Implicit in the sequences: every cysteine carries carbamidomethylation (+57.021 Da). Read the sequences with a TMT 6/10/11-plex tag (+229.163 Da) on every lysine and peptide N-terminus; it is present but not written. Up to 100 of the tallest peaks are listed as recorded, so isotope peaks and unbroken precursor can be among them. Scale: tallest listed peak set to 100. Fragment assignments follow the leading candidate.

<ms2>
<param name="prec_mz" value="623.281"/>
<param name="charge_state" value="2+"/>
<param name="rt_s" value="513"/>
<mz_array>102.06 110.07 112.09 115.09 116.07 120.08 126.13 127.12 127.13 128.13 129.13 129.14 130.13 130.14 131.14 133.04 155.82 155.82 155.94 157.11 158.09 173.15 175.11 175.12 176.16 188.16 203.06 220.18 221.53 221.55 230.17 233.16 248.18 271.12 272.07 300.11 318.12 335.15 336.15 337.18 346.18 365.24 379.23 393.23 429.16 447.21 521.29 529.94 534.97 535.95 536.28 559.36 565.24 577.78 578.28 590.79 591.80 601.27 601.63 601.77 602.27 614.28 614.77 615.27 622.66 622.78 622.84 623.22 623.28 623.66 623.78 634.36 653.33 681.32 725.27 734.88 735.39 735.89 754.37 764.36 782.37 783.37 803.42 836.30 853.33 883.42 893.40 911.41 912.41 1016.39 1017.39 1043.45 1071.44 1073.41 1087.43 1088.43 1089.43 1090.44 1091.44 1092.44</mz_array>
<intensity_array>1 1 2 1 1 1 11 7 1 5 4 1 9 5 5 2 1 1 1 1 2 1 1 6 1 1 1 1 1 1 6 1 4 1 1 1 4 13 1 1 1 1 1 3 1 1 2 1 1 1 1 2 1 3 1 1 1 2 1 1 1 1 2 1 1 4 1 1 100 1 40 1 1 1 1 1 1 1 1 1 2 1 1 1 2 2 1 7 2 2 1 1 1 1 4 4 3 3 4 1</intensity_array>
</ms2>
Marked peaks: 175.12 (y1 +R) | 335.15 (y2 +C) | 565.24 (y4 +TE) | 725.27 (y5 +C) | 853.33 (y6 +Q) | 393.23 (b1 +Y) | 521.29 (b2 +Q) | 681.32 (b3 +C) | 782.37 (b4 +T) | 911.41 (b5 +E) | 1071.44 (b6 +C) | 157.11 (y1-H2O) | 158.09 (y1-NH3) | 318.12 (y2-NH3) | 836.30 (y6-NH3) | 764.36 (b4-H2O) | 893.40 (b5-H2O) | 365.24 (a1) | 653.33 (a3) | 754.37 (a4) | 883.42 (a5) | 1043.45 (a6) | 614.28 (p-H2O++) | 614.77 (p-NH3++) | 623.28 (p++) | 102.06 (imm E) | 112.09 (imm R-NH3) | 133.04 (imm C(cam)) | 230.17 (intact tag) | 126.13 (tag reporter) | 127.12 (tag reporter) | 127.13 (tag reporter) | 128.13 (tag reporter) | 129.13 (tag reporter) | 129.14 (tag reporter) | 130.13 (tag reporter) | 130.14 (tag reporter) | 131.14 (tag reporter) | 336.15 (y2 isotope) | 615.27 (p-NH3++ isotope) | 623.78 (p++ isotope) | 783.37 (b4 isotope) | 912.41 (b5 isotope)
Rank 1: YQCTECR
Chance of being right: 99%
Next best: none in contention
Modified residues: only the fixed ones; Molecular formula: C47[13C]4H81N14[15N]O17S2; Calculated monoisotopic mass: 1244.5481 Da; Explained intensity: 80%; Cleavages seen: 6 of 6; From protein: (Fe-S)-binding protein (DQK91_17340, A0A6P1ZEM3); Protein positions: 159-165; Protein's organism: Oceanidesulfovibrio marinus; Measured neutral mass: 1244.547 Da; Residues whose order the peaks leave open: none

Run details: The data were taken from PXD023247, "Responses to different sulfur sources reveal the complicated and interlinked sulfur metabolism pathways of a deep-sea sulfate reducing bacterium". This sample is of Oceanidesulfovibrio marinus origin. Proteins were proteolysed with trypsin. MS2 spectra: HCD, acquired on Q Exactive Plus.